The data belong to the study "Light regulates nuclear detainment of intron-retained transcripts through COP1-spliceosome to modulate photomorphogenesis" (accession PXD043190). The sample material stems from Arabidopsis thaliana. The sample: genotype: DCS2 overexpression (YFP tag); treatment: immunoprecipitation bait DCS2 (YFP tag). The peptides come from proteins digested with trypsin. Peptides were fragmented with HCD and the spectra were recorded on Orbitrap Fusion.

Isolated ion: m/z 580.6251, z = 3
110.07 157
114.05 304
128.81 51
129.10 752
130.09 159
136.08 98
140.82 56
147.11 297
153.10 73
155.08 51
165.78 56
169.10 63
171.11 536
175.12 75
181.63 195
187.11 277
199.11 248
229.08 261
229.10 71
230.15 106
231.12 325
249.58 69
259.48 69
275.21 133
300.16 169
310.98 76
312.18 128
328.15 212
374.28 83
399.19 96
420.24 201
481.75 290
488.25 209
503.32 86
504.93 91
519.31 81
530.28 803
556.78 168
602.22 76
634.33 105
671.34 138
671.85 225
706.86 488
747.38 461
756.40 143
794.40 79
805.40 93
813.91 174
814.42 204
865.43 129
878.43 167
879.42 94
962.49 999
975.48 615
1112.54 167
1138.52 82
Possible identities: {"[Acetyl]-ADVATKHPMEDEVKK": 0.99}
Modifications: acetylation on the N-terminus; Molecular formula: C74H122N20O26S; Calculated monoisotopic mass: 1738.8560 Da; Matched intensity: 58%; Cleavages seen: 12 of 14; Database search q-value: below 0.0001
Ions assigned:
immonium H 110.07
b_1+ 114.05
y_1-H2O+ 129.10
y_1-NH3+ 130.09
y_1+ 147.11
internal-VA 171.11
b_2+ 229.08
internal-TK 230.15
y_2+ 275.21
a_3+ 300.16
b_3+ 328.15
y_3+ 374.28
b_4+ 399.19
y_8++ 488.25
y_4+ 503.32
y_9++ 556.78
internal-PMEDE 602.22
y_11++ 671.34
y_11++ isotope 671.85
y_12++ 706.86
y_6+ 747.38
y_13++ 756.40
y_14-NH3++ 805.40
y_14++ 813.91
y_14++ isotope 814.42
y_7+ 878.43
y_8+ 975.48
y_9+ 1112.54